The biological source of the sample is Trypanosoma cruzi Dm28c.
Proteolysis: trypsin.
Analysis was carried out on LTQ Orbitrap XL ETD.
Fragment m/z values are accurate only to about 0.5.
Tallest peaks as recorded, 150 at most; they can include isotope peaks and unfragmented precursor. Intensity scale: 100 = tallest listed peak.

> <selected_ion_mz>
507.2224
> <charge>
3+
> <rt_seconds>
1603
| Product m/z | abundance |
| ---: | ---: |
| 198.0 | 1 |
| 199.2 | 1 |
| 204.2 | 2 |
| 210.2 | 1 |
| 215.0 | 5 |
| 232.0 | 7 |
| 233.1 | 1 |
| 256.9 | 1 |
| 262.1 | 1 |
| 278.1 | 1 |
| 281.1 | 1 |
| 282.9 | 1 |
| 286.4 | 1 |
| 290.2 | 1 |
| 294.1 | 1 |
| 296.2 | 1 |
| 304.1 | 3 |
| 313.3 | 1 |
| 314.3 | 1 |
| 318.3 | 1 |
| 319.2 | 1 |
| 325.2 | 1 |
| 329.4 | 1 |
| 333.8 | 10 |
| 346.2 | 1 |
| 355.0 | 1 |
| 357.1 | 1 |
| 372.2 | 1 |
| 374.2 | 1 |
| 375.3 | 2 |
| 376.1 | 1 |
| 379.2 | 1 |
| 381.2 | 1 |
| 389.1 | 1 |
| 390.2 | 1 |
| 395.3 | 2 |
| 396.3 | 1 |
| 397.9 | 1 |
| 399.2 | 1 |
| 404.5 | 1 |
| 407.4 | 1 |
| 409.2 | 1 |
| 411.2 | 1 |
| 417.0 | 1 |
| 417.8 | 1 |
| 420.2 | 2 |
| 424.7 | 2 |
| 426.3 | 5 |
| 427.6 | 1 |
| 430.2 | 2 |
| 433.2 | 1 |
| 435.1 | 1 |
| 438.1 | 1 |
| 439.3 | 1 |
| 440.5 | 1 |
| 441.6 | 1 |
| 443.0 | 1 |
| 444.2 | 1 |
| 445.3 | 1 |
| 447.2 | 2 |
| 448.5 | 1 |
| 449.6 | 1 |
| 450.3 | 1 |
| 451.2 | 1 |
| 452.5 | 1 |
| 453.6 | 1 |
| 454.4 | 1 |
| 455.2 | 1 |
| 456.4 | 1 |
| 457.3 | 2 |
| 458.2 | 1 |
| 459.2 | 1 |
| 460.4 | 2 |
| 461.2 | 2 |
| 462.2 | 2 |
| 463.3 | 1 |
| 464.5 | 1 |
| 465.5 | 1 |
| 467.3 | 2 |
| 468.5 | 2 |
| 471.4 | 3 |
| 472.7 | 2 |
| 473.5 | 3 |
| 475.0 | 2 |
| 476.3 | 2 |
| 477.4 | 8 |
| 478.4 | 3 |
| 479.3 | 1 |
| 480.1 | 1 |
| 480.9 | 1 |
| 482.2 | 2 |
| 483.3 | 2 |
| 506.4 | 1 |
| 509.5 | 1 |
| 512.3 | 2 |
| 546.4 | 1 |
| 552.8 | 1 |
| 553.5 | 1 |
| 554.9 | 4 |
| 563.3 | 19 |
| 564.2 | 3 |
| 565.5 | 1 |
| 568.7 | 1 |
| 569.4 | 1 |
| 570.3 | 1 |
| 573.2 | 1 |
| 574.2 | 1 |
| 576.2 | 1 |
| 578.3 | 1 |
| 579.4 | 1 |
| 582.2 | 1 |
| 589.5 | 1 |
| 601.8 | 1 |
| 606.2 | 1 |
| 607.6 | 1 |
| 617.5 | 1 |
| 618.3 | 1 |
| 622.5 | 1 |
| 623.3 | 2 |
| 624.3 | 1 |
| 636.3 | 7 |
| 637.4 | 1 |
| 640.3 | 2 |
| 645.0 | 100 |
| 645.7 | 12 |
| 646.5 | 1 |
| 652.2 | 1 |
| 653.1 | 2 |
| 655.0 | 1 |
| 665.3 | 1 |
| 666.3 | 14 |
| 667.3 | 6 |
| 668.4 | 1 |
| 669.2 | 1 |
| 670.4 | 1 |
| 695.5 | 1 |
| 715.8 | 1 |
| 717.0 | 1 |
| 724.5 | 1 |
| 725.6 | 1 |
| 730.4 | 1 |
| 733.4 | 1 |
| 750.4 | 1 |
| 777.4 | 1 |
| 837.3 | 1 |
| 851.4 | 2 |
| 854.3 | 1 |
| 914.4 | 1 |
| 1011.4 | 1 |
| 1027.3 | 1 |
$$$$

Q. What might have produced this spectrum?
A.
1) AC(cam)YNC(cam)GQPGHLSR: secure

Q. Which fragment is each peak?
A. 666.3 = y6, 333.8 = y6^2, 426.3 = y8^2, 563.3 = y10^2, 645.0 = y11^2, 232.0 = b2, 395.3 = b3, 476.3 = b8^2, 396.3 = b3 iso1, 667.3 = y6 iso1